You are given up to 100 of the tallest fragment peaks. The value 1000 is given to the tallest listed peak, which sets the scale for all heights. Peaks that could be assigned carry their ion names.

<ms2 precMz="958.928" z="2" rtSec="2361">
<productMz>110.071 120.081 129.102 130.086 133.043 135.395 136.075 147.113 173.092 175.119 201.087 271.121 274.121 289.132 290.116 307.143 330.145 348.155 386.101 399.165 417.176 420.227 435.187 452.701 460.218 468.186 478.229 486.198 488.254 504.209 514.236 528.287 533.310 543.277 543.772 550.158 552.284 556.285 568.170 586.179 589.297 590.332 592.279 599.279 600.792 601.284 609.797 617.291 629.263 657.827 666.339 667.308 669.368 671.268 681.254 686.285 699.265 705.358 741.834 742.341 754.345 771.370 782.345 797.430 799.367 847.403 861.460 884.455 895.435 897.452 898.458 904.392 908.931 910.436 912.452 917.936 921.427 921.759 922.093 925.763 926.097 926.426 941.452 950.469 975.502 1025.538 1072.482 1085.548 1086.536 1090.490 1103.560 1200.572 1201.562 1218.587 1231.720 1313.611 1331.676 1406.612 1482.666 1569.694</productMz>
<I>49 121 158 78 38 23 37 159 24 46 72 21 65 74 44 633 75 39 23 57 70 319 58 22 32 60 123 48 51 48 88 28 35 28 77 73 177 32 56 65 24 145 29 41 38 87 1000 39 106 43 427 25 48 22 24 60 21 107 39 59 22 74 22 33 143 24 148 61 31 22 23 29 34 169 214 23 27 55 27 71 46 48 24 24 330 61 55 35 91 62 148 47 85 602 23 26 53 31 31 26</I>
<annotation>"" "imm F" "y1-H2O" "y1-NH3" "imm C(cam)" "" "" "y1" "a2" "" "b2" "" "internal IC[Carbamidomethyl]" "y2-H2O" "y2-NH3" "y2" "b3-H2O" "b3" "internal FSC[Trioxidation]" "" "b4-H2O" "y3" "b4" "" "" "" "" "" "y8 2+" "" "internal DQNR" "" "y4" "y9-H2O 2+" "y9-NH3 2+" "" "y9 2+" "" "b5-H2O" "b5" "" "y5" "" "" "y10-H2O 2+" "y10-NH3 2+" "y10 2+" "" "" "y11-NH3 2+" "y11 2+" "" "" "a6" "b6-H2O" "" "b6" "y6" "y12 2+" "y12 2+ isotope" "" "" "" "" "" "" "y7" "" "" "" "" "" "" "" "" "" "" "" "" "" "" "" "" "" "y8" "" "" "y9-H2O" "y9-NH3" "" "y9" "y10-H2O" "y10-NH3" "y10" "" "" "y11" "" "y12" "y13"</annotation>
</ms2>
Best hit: EAFSC[Trioxidation]IDQNRDGIIC[Carbamidomethyl]K
Probability: 90%
Elemental formula: C77H125N23O30S2
Theoretical neutral mass: 1915.8404 Da
Explained intensity: 71%
Cleavages seen: 14 of 15
Protein's organism: Homo sapiens
Measured neutral mass: 1915.841 Da
Stretches of unproven order: E1-A2

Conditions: Sample organism: Homo sapiens. Protease: trypsin. Instrument and fragmentation method: Q Exactive, HCD.